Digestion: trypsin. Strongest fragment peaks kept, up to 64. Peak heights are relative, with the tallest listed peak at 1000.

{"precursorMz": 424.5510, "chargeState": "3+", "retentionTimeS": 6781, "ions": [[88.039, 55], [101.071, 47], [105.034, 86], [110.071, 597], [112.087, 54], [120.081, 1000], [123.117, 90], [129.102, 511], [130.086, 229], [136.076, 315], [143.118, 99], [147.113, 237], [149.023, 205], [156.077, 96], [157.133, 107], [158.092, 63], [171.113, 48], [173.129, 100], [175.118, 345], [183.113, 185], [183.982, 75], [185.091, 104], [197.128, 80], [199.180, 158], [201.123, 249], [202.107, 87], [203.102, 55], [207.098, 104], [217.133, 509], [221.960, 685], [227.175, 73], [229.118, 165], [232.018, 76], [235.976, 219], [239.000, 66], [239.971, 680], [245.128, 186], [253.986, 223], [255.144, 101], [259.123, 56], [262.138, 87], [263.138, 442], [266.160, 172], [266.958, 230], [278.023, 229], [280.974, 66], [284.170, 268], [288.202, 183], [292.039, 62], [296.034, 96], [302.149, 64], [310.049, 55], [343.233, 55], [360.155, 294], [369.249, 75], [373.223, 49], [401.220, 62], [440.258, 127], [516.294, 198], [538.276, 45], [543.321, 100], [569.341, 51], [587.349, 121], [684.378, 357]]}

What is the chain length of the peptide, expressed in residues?
Peptide length = 11 residues.

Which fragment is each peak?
[(147.11, "y1"), (284.17, "y2"), (440.26, "y4"), (684.38, "y6"), (229.12, "b2"), (129.10, "y1-H2O"), (130.09, "y1-NH3"), (266.16, "y2-H2O"), (201.12, "a2"), (302.15, "PFG internal"), (360.16, "DPF internal"), (538.28, "PFGVH internal"), (88.04, "imm. D"), (110.07, "imm. H"), (120.08, "imm. F")]

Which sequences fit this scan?
IDPFDPFGVHK
Confidence in the match: 0.99

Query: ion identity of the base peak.
The ion at m/z 120.081 is imm. F, corresponding to the immonium ion of phenylalanine.

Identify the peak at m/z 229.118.
m/z 229.118 is labelled b2, which refers to the first 2 residues (ID), charge 1+.